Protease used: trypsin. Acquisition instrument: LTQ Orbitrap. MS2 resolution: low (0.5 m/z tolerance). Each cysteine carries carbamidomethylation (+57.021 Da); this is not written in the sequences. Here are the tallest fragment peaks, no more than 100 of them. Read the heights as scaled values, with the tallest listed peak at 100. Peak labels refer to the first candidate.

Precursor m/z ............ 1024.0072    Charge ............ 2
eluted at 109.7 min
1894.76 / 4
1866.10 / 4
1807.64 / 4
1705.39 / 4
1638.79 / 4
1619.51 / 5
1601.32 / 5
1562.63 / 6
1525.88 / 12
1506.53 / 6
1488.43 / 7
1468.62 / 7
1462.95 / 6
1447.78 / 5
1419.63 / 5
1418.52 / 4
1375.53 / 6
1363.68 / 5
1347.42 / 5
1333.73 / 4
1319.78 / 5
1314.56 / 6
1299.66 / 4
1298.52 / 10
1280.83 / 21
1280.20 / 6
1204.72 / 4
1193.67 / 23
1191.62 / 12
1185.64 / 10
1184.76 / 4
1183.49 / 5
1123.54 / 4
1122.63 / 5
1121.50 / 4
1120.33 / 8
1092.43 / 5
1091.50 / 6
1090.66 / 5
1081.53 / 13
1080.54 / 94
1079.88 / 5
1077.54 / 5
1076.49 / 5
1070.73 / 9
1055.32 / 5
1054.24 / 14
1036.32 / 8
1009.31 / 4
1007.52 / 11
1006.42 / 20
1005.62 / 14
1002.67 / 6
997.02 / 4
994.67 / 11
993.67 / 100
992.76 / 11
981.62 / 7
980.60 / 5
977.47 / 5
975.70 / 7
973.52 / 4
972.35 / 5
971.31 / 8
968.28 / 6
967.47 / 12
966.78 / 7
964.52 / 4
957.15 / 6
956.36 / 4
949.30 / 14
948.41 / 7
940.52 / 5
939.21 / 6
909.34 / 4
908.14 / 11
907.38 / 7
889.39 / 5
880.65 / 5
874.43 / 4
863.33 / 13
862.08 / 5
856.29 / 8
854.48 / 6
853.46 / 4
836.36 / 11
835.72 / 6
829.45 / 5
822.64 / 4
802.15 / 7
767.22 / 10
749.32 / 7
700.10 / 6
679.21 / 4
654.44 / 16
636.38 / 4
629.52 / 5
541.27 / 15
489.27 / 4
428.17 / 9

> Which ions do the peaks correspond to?
428.17,y3+
541.27,y4+
654.44,y5+
993.67,y8+
1080.54,y9+
1193.67,y10+
1280.83,y11+
767.22,b6+
854.48,b7+
967.47,b8+
1054.24,b9+
636.38,y5-H2O+
1525.88,y13-NH3+
836.36,b7-H2O+
949.30,b8-H2O+
1036.32,b9-H2O+
1375.53,b12-H2O+
968.28,b8+ isotope
994.67,y8+ isotope
1055.32,b9+ isotope
1081.53,y9+ isotope

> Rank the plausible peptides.
MLMEDFSLSPEIILSCR[Label:13C(6)]
Confidence: 99%

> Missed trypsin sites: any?
No, none.

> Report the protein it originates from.
Golgi apparatus protein 1 (Glg1, Q61543), residues 425 to 441.

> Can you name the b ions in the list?
b6, b7, b8 and b9.